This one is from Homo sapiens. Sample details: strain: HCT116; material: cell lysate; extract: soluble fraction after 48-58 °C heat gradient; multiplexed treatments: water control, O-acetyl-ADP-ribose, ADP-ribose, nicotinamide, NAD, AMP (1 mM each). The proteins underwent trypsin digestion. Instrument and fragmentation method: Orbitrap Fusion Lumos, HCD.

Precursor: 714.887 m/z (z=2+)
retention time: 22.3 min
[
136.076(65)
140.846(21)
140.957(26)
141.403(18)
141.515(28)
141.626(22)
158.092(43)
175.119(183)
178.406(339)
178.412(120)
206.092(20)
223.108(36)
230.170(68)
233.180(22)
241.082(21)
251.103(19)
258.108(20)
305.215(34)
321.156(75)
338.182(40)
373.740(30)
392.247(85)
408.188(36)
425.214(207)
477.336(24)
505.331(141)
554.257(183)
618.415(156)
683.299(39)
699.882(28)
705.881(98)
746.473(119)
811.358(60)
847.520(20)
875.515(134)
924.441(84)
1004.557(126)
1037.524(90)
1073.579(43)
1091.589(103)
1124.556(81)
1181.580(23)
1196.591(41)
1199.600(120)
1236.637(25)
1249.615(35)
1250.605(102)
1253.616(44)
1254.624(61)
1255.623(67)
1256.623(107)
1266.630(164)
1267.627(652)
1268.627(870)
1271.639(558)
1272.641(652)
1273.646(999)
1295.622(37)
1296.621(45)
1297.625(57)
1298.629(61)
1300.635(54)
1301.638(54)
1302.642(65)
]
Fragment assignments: 425.214 = y3 | 175.119 = y1 | 554.257 = y4 | 618.415 = b3 | 505.331 = b2 | 875.515 = b5 | 1004.557 = b6 | 746.473 = b4 | 1091.589 = b7 | 705.881 = precursor-H2O++ | 1037.524 = y8 | 392.247 = b1 | 924.441 = y7 | 321.156 = y2-NH3 | 136.076 = imm. Y | 811.358 = y6 | 158.092 = y1-NH3 | 1073.579 = b7-H2O | 338.182 = y2 | 683.299 = y5 | 408.188 = y3-NH3 | 305.215 = tag ion | 1236.637 = b8-H2O | 477.336 = a2 | 847.520 = a5
Candidate: (+304.21)-SLLQEESYR [0.99]
Modifications: a TMTpro tag on the N-terminus
Theoretical neutral mass: 1427.7581 Da
Share of listed intensity explained: 28%
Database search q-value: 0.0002
Source protein: Ankyrin repeat and SOCS box protein 1 (ASB1, Q9Y576)
Organism: Homo sapiens
Neutral mass: 1427.759 Da
Order not fixed by the main ion series: none